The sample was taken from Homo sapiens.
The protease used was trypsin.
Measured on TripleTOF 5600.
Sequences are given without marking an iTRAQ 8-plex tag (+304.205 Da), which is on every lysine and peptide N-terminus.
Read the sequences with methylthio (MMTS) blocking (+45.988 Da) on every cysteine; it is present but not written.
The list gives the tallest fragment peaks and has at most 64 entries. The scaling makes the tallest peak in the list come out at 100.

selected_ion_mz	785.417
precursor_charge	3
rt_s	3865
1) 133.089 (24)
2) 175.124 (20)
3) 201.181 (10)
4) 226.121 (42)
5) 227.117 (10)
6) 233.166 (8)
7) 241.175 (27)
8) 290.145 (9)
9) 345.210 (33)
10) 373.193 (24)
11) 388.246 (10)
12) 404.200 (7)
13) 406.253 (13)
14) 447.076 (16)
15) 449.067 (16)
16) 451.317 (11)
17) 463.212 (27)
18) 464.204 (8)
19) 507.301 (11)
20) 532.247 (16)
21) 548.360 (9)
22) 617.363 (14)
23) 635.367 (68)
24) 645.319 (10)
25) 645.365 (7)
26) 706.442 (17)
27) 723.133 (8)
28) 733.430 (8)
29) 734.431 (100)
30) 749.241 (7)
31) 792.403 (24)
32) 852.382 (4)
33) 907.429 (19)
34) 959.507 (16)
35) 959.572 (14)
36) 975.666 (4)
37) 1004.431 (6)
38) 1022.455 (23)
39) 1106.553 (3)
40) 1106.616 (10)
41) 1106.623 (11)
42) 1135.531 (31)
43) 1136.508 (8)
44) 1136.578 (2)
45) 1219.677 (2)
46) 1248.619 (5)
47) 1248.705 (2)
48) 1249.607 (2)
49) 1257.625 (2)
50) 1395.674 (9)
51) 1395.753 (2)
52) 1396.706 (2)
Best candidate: TTQVPQFILDDFIQNDR
Reliability: confident, 99%
Alternatives: n/a
Chemical formula: C98[13C]7H164N27[15N]O33 | Theoretical neutral mass: 2353.2221 Da | Bonds covered: 13 of 16 | Protein: ATP-dependent RNA helicase A (DHX9, Q08211) | Location: 418-434
Assignments:
  290.145 y2
  406.253 b1
  507.301 b2
  532.247 y4
  617.363 b3-H2O
  635.367 b3
  645.319 y5
  706.442 a4
  734.431 b4
  792.403 y6
  907.429 y7
  1004.431 y8-H2O
  1022.455 y8
  1106.616 b7
  1135.531 y9
  1219.677 b8
  1248.619 y10
  1395.674 y11